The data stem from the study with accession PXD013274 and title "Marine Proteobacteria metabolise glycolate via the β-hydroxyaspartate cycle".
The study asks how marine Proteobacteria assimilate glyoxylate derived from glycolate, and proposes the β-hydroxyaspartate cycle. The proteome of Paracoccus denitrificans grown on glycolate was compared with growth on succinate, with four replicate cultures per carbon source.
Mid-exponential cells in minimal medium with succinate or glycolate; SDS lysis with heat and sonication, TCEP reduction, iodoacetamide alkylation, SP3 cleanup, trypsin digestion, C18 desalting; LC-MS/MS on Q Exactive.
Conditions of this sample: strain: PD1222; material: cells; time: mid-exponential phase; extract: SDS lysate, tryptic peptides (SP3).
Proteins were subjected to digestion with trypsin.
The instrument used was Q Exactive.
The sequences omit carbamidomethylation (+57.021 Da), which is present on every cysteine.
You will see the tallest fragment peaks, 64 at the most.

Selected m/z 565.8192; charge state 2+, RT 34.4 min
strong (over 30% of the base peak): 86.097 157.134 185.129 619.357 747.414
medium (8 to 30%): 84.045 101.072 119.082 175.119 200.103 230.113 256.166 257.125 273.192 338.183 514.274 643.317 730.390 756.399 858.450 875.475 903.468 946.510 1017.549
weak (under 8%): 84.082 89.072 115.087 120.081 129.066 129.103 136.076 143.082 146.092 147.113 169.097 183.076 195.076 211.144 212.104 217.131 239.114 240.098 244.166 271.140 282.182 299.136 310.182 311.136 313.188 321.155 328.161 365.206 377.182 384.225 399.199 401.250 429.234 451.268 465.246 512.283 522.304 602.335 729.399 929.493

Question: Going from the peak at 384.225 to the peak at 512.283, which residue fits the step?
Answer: The step is 128.058; glutamine (Q) has residue mass 128.059 and matches it.

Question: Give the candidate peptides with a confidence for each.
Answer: LAAQQPALYR (prob. 99%)

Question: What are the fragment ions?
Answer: y1 (175.119), y2 (338.183), y3 (451.268), y4 (522.304), y5 (619.357), y5^2+ (310.182), y6 (747.414), y7 (875.475), y8 (946.510), y9 (1017.549), b2 (185.129), b3 (256.166), b4 (384.225), b5 (512.283), y2-NH3 (321.155), y5-NH3 (602.335), y6-NH3 (730.390), y7-NH3 (858.450), y8-NH3 (929.493), y8-NH3^2+ (465.246), a2 (157.134), int AA-CO (115.087), int AA (143.082), int PA (169.097), int AQ (200.103), int QQ (257.125), int AAQ (271.140), int PAL (282.182), int AQQ (328.161), int AAQQ (399.199), immonium Q-NH3 (84.045), immonium L/I (86.097), immonium Q (101.072), immonium Y (136.076)
Further peaks fit a co-eluting peptide: TQFLEGPQGR, 2+, precursor 566.79. Ions: b2 (230.113), b3 (377.182), y5 (514.274), y6 (643.317), y7 (756.399), y8 (903.468)